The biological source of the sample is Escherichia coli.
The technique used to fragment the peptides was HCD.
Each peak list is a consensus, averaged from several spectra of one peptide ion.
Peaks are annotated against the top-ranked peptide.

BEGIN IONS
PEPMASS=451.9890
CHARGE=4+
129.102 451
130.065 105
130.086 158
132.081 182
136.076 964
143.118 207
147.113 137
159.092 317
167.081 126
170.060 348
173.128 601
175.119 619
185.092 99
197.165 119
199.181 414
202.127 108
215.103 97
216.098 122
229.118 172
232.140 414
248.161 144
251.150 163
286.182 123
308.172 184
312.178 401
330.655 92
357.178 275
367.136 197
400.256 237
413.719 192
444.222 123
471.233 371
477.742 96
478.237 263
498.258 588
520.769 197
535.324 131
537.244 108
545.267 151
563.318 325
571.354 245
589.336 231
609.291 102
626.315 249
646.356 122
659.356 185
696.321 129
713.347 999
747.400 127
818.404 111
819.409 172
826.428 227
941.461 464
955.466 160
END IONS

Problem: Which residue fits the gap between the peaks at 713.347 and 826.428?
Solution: That is a gap of 113.081, so it matches leucine or isoleucine (L/I) (residue mass 113.084).

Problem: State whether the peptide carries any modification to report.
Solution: None to report.

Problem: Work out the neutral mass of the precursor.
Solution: 1803.927 Da, where the mass equals 4 times (m/z − 1.00728).

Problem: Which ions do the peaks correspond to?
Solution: 175.119 -> y1+ +R | 312.178 -> y2+ +H | 498.258 -> y3+ +W | 626.315 -> y4+ +Q | 713.347 -> y5+ +S | 357.178 -> y5++ | 826.428 -> y6+ +I | 413.719 -> y6++ | 941.461 -> y7+ +D | 471.233 -> y7++ | 520.769 -> y8++ +V | 400.256 -> b4+ | 563.318 -> b5+ +Y | 609.291 -> y4-NH3+ | 696.321 -> y5-NH3+ | 646.356 -> b6-H2O+ | 535.324 -> a5+ | 215.103 -> internal-VD | 216.098 -> internal-SQ | 229.118 -> internal-DI | 136.076 -> immonium Y | 159.092 -> immonium W

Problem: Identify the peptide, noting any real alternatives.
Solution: KITGYTTVDISQWHR
Estimated probability: 0.99
Other contenders: n/a

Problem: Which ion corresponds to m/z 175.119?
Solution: What appears at m/z 175.119 is y1+, namely the last residue (R), charge 1+.

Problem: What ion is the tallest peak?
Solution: It is y5+ at m/z 713.347: the last 5 residues (SQWHR), charge 1+.